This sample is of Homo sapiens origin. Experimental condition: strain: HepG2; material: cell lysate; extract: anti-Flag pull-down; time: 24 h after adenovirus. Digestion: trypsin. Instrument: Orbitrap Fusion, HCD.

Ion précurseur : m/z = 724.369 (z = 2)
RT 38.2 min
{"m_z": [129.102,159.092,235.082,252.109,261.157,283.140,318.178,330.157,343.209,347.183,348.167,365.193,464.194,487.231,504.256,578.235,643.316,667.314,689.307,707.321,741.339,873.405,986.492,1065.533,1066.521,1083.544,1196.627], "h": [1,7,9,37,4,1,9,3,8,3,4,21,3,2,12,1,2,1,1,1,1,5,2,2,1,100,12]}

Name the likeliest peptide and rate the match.
NHIPITEQGDAPR
How sure: very high, 99%

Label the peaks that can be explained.
235.08 = b2-17, 252.11 = b2, 343.21 = y3, 347.18 = b3-18, 348.17 = b3-17, 365.19 = b3, 643.32 = y6, 873.41 = y8, 986.49 = y9, 1065.53 = y10-18, 1066.52 = y10-17, 1083.54 = y10, 1196.63 = y11

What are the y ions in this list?
y3, y6, y8, y9, y10 and y11.

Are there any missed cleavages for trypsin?
No site was missed.